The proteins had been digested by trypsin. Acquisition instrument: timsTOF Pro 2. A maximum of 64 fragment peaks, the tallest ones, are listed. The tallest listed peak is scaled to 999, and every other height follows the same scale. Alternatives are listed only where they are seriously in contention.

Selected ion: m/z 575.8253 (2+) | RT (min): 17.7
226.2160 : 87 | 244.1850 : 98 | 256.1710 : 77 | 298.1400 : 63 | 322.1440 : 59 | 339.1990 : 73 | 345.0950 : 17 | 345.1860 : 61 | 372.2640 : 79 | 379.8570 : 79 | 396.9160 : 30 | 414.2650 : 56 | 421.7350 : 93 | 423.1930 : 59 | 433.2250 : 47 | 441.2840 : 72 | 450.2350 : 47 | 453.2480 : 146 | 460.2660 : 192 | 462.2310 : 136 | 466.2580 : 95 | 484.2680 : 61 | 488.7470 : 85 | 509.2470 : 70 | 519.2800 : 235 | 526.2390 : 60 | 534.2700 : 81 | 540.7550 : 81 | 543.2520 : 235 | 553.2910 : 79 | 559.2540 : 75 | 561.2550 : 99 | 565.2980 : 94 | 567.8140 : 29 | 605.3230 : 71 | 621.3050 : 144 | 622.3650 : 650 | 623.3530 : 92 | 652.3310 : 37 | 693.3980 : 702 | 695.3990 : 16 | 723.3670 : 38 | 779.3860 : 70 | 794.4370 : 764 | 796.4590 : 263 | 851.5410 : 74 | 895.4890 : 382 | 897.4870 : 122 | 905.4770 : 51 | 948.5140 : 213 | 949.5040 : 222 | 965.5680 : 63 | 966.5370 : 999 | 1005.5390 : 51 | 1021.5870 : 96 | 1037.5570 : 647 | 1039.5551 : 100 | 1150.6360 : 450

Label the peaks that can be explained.
  339.1990 b4-H2O
  372.2640 y3
  441.2840 y4-H2O
  450.2350 int AYSK
  519.2800 y10++
  605.3230 y5-NH3
  622.3650 y5
  693.3980 y6
  779.3860 b8
  794.4370 y7
  895.4890 y8
  948.5140 y9-H2O
  949.5040 y9-NH3
  966.5370 y9
  1037.5570 y10

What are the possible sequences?
IAATTAYSKPK
Posterior probability: 99%
Also possible: -

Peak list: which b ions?
b8.

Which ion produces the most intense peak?
m/z 966.5370 corresponds to y9, i.e. the last 9 residues (ATTAYSKPK), charge 1+.

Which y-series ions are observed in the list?
y3, y5, y6, y7, y8, y9 and y10.

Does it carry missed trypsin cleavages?
No missed sites.